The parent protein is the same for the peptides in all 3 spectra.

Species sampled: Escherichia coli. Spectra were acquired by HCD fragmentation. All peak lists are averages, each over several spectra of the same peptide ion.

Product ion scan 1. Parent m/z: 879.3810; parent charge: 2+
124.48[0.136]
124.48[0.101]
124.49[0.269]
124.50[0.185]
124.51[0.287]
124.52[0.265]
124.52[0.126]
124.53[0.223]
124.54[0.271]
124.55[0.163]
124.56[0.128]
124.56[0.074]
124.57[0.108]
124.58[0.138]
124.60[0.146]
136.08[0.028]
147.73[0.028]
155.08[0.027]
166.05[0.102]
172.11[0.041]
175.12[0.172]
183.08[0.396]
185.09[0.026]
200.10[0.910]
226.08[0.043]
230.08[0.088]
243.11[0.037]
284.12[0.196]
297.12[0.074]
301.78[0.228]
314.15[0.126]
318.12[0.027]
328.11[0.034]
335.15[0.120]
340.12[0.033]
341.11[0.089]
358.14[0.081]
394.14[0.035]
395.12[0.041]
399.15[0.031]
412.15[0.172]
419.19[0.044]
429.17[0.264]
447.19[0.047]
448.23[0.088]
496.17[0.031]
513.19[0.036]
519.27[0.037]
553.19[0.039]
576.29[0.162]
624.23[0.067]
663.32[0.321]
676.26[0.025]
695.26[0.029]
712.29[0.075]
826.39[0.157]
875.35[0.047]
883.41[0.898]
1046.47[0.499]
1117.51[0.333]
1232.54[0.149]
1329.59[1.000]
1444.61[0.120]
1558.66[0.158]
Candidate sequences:
* AQNDPDAYGYSGALC[+57.0215]R (0.99)
Fragment annotation:
m/z 175.12: y1
m/z 335.15: y2
m/z 448.23: y3
m/z 519.27: y4
m/z 576.29: y5
m/z 663.32: y6
m/z 826.39: y7
m/z 883.41: y8
m/z 1046.47: y9
m/z 1117.51: y10
m/z 1232.54: y11
m/z 1329.59: y12
m/z 1444.61: y13
m/z 1558.66: y14
m/z 200.10: b2
m/z 314.15: b3
m/z 429.17: b4
m/z 712.29: b7
m/z 875.35: b8
m/z 318.12: y2-NH3
m/z 183.08: b2-NH3
m/z 297.12: b3-NH3
m/z 412.15: b4-NH3
m/z 624.23: b6-NH3
m/z 695.26: b7-NH3
m/z 172.11: a2
m/z 230.08: internal-ND
m/z 243.11: internal-QN
m/z 284.12: internal-PDA
m/z 328.11: internal-DPD
m/z 358.14: internal-QND
m/z 399.15: internal-DPDA
m/z 447.19: internal-PDAY
m/z 136.08: imm. Y

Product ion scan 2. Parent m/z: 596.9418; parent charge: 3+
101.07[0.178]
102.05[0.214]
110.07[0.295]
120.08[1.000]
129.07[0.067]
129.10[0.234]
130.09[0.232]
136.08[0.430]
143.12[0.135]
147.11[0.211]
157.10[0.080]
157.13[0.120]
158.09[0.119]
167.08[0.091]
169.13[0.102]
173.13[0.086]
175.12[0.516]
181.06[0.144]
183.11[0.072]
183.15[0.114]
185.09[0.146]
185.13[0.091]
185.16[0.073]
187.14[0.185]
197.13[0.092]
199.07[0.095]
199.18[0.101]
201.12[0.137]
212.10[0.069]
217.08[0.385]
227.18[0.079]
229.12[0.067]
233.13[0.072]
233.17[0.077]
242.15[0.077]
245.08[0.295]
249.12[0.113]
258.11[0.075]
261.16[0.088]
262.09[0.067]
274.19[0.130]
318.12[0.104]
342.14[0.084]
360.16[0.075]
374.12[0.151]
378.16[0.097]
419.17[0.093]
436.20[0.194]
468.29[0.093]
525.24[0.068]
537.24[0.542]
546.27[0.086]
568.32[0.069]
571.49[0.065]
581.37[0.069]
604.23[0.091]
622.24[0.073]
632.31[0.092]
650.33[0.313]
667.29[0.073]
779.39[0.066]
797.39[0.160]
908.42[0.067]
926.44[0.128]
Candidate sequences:
* DEEFTLQEFLTTC[+57.0215]R (0.99)
Fragment annotation:
m/z 175.12: y1
m/z 436.20: y3
m/z 537.24: y4
m/z 650.33: y5
m/z 797.39: y6
m/z 926.44: y7
m/z 245.08: b2
m/z 374.12: b3
m/z 622.24: b5
m/z 158.09: y1-NH3
m/z 318.12: y2-NH3
m/z 419.17: y3-NH3
m/z 632.31: y5-H2O
m/z 779.39: y6-H2O
m/z 908.42: y7-H2O
m/z 604.23: b5-H2O
m/z 217.08: a2
m/z 233.17: internal-FL-CO
m/z 242.15: internal-LQ
m/z 249.12: internal-FT
m/z 258.11: internal-QE
m/z 261.16: internal-FL
m/z 262.09: internal-TC[+57.0215]
m/z 360.16: internal-EFT-H2O
m/z 378.16: internal-EFT
m/z 101.07: imm. Q
m/z 102.05: imm. E
m/z 120.08: imm. F

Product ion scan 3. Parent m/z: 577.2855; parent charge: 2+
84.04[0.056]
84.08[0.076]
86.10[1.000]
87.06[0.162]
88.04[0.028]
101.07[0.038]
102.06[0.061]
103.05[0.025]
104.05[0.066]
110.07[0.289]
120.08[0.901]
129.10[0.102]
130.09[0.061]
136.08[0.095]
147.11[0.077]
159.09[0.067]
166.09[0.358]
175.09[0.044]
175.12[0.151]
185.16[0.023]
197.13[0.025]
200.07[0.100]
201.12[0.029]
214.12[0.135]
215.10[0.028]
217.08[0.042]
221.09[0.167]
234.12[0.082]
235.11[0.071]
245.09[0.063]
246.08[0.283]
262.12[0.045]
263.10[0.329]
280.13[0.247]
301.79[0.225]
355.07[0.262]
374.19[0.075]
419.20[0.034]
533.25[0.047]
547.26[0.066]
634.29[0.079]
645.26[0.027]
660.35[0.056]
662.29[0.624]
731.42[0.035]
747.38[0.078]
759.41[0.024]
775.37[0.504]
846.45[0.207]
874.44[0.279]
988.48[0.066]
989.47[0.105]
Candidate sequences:
* DFRNEIVNF (0.99)
Fragment annotation:
m/z 166.09: y1
m/z 280.13: y2
m/z 263.10: b2
m/z 419.20: b3
m/z 533.25: b4
m/z 662.29: b5
m/z 775.37: b6
m/z 874.44: b7
m/z 988.48: b8
m/z 262.12: y2-H2O
m/z 245.09: b2-H2O
m/z 645.26: b5-NH3
m/z 88.04: a1
m/z 235.11: a2
m/z 634.29: a5
m/z 747.38: a6
m/z 846.45: a7
m/z 214.12: internal-VN
m/z 547.26: internal-FRNE
m/z 84.04: imm. E-H2O
m/z 86.10: imm. L/I
m/z 87.06: imm. N
m/z 102.06: imm. E
m/z 120.08: imm. F

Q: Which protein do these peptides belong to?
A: Serine/threonine kinase YeaG (yeaG, P0ACY3).

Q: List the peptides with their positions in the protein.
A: DEEFTLQEFLTTCR (16-29), AQNDPDAYGYSGALCR (238-253), DFRNEIVNF (551-559).

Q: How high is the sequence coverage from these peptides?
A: The peptides cover 39 of the 644 residues, i.e. 6%.